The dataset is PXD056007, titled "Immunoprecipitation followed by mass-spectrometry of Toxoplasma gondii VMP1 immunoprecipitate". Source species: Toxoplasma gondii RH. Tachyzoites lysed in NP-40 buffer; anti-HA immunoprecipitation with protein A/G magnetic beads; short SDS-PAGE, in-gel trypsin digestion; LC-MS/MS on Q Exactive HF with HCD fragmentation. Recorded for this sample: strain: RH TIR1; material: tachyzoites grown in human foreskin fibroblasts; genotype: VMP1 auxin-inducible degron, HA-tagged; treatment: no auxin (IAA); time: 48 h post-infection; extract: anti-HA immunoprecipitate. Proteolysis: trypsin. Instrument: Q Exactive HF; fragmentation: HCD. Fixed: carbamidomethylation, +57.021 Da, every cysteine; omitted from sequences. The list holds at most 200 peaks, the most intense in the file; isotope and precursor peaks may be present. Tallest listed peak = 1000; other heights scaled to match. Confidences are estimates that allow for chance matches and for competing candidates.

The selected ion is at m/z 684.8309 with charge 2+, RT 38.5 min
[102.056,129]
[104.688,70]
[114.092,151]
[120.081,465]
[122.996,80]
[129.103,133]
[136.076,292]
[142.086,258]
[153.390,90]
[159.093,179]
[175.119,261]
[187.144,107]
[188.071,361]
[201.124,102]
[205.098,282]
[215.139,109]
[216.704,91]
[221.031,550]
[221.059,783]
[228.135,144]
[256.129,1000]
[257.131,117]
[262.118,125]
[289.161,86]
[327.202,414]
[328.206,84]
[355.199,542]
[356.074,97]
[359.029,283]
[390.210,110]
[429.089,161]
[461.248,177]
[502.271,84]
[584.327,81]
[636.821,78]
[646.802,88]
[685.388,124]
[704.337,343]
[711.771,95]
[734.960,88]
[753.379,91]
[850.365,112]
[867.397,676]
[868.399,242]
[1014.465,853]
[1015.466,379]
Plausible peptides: {"[Formyl]-INVFYNEATGGR": 0.90}
Explained intensity: 62% | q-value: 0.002 | Precursor neutral mass: 1367.647 Da | Residues whose order the peaks leave open: N6-E7
Marked peaks: 256.129 (b(2)); 1014.465 (y(9)); 867.397 (y(8)); 355.199 (b(3)); 120.081 (imm. F); 327.202 (a(3)); 1015.466 (y(9) isotope); 704.337 (y(7)); 136.076 (imm. Y); 175.119 (y(1)); 142.086 (b(1)); 868.399 (y(8) isotope); 461.248 (y(5)); 114.092 (a(1)); 228.135 (a(2)); 102.056 (imm. E); 257.131 (b(2) isotope); 850.365 (y(8)-NH3); 390.210 (y(4)); 289.161 (y(3)); 502.271 (b(4)); 328.206 (a(3) isotope)